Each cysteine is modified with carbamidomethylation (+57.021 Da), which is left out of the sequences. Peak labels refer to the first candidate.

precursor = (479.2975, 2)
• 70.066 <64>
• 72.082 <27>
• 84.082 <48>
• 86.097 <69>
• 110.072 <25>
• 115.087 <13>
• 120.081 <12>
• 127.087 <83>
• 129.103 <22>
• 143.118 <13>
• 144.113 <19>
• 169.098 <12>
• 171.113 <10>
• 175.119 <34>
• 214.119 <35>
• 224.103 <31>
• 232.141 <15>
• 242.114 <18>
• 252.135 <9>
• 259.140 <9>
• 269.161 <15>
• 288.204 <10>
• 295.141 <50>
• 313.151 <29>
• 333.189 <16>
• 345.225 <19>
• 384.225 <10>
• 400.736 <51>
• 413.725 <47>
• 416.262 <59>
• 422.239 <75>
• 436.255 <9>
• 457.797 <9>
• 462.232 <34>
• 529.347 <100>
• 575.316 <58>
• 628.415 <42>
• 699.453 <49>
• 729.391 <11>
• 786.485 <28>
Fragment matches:
  175.119 y1
  232.141 y2
  345.225 y3
  416.262 y4
  529.347 y5
  628.415 y6
  699.453 y7
  786.485 y8
  259.140 b2
  242.114 b2-17
  313.151 b3-17
  144.113 a1
  143.118 int AV-28
  171.113 int AV
  72.082 imm. V
  86.097 imm. L/I
Sequences that fit:
1) K[Carbamyl]SAVLALGR - 50%
2) [Carbamyl]-KSAVLALGR - 40%
These differ only in where the modification sits.
Observed mass: 956.580 Da

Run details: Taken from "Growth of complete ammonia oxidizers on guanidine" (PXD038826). The sample was prepared from Candidatus Nitrospira inopinata. Proteins were subjected to digestion with trypsin. Instrument used: Q Exactive HF. Fragmentation used: HCD.